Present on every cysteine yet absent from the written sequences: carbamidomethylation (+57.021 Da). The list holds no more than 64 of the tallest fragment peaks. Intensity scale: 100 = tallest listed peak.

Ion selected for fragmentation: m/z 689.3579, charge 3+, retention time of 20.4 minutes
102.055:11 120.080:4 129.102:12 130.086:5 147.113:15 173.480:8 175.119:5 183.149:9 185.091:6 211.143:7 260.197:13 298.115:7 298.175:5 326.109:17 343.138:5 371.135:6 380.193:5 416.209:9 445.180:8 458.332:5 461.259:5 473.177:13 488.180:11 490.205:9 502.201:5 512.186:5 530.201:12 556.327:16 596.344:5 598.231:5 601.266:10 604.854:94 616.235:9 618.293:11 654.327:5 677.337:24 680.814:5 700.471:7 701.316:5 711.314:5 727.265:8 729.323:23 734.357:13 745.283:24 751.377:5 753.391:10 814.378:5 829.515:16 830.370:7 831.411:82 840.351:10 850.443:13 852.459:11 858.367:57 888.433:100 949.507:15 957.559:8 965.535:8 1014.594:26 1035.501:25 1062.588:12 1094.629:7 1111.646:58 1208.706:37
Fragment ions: y1 (147.11), y2 (260.20), y4 (458.33), y5 (700.47), y6 (829.52), y8 (1014.59), y9 (1111.65), y9^2 (556.33), y10 (1208.71), y10^2 (604.85), b2 (211.14), b3 (298.18), b6 (601.27), b7 (729.32), b8 (858.37), y1-18 (129.10), y1-17 (130.09), y9-17 (1094.63), y10-17^2 (596.34), b7-18 (711.31), b8-18 (840.35), a2 (183.15), a8 (830.37), internal PS (185.09), internal PPGQ (380.19), internal PSMGD (488.18), internal PSMGDQ (616.24), internal PPGQEK(+114.04) (751.38), internal PGQEK(+114.04)V (753.39), immonium E (102.06)
Candidate: LPSMGDQEPPGQEK(+114.04)VVLK
Match probability: 99%
Modifications: a diglycine remnant of ubiquitin on K14
Precursor error: +0.2 ppm
Cleavages seen: 12 of 17
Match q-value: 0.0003
Protein match: Cystine/glutamate transporter (Slc7a11, Q9WTR6)
Probably co-isolated: GGGGNFGPGPGSNFR (2+, m/z 689.32): y1 (175.12), b5 (343.14), b6 (490.21), y6 (677.34), y7 (734.36), y8 (831.41), y9 (888.43), y10 (1035.50)

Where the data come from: Sample source (organism): Mus musculus. Cleavage enzyme: trypsin. Mass spectrometer Orbitrap Fusion, fragmentation HCD.